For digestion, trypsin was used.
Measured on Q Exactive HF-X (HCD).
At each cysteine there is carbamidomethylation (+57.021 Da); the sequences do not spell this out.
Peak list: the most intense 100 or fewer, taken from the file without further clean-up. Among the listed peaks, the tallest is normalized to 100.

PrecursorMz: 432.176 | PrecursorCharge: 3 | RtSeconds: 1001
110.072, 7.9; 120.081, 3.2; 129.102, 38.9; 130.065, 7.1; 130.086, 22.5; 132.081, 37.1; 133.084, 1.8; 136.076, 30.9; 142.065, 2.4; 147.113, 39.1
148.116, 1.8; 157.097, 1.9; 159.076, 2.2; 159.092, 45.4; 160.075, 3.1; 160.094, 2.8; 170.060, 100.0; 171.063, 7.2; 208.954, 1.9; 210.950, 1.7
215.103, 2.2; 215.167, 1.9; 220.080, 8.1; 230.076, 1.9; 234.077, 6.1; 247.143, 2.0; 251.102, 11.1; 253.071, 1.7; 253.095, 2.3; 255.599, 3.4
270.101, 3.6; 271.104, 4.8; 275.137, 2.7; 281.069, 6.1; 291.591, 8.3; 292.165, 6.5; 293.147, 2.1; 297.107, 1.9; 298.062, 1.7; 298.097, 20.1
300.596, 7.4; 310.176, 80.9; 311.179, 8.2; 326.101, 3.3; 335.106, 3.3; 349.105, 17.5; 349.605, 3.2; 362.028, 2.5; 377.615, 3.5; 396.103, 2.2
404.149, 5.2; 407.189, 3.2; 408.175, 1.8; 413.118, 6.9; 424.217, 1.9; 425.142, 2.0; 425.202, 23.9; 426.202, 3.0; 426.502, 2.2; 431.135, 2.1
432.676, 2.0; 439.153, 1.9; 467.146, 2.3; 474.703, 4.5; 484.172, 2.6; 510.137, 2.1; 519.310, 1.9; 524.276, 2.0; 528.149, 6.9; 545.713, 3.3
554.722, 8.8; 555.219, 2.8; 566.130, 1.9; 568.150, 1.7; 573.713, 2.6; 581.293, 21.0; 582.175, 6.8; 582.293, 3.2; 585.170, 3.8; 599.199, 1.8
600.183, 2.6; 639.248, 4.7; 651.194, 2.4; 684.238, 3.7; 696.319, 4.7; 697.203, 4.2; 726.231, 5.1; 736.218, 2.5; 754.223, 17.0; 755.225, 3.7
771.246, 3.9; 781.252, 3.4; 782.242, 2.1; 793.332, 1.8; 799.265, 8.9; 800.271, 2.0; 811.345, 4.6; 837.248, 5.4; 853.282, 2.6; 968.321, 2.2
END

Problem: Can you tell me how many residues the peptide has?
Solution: 10 amino acid residues.

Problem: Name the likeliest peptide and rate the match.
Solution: WCHDN[+0.9840]GVN[+0.9840]YK, probability 0.99

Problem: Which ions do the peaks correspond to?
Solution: immonium H 110.072; y1-H2O 129.102; y1-NH3 130.086; immonium Y 136.076; y1 147.113; y1 13C 148.116; GV internal 157.097; immonium W 159.092; immonium W 13C 160.094; VN[+0.9840] internal 215.103; CH-CO internal 270.101; y2-H2O 292.165; y2-NH3 293.147; CH internal 298.097; y2 310.176; y2 13C 311.179; b5-NH3 2+ 349.105; b5-NH3 2+ 13C 349.605; b6-NH3 2+ 377.615; y3-H2O 407.189; y3-NH3 408.175; HDN[+0.9840]G internal 425.142; y3 425.202; y3 13C 426.202; precursor-NH3 3+ 426.502; y8 2+ 474.703; b3 484.172; y4 524.276; CHDN[+0.9840] internal 528.149; y9-H2O 2+ 545.713; y9 2+ 554.722; y9 2+ 13C 555.219; y5 581.293; y5 13C 582.293; b4 599.199; y6 696.319; b5-NH3 697.203; b6-NH3 754.223; b6-NH3 13C 755.225; b6 771.246; y7-H2O 793.332; y7 811.345; b7-NH3 853.282; b8-NH3 968.321

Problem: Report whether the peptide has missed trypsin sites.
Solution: No missed cleavages.

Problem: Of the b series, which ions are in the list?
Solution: b3, b4 and b6.

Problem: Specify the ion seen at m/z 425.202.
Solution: m/z: 425.202 | Ion: y3 | Description: the last 3 residues (NYK), charge 1+